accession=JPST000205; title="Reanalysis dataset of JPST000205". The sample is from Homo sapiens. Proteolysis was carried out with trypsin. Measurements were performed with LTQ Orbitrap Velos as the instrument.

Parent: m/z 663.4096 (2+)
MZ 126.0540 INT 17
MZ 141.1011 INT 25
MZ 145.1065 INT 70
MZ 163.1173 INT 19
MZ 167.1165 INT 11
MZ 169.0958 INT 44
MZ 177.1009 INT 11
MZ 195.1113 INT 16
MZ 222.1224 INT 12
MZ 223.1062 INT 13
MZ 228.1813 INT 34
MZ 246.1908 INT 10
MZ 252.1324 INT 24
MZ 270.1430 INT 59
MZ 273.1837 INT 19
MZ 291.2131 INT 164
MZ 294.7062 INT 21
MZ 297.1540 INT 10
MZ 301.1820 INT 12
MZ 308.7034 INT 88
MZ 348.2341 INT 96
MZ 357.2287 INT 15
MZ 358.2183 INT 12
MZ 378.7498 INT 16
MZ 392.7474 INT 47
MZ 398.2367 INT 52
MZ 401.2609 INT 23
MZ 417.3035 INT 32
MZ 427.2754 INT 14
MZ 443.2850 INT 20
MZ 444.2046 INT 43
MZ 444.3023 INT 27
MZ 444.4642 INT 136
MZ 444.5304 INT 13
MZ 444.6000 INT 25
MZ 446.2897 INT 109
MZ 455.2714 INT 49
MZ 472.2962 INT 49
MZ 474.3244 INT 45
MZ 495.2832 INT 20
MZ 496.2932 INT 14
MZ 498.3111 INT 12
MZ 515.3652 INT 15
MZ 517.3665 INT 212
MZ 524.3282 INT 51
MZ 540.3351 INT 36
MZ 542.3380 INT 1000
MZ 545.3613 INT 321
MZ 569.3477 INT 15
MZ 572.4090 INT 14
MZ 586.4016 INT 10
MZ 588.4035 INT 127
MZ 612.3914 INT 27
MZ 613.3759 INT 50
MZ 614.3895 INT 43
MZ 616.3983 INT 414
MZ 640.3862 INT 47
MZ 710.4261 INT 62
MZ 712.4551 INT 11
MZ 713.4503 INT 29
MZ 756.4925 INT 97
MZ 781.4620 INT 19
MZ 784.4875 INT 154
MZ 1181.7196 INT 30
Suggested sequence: (itraq4)-K(itraq4)GAAPAPPGK(itraq4), probability 0.99
Modifications: an iTRAQ 4-plex tag on the N-terminus, an iTRAQ 4-plex tag on K1 and an iTRAQ 4-plex tag on K10 | Molecular formula: C52[13C]9H104N15[15N]3O14 | Calculated monoisotopic mass: 1324.8192 Da | Error: -11.0 ppm | Intensity explained: 73% | Bond coverage: 8 of 9 | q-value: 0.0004 | Order taken from the database: none
Fragment annotation:
141.1011: internal AP-CO
145.1065: tag ion
167.1165: internal PP-CO
169.0958: internal AP
195.1113: internal PP
252.1324: internal PPG
291.2131: y1
297.1540: internal GAAP
348.2341: y2
357.2287: b5^2+
392.7474: b6^2+
417.3035: b1
427.2754: y3-H2O
474.3244: b2
517.3665: a3
524.3282: y4-H2O
542.3380: y4
545.3613: b3
588.4035: a4
613.3759: y5
616.3983: b4
710.4261: y6
713.4503: b5
756.4925: a6
781.4620: y7
784.4875: b6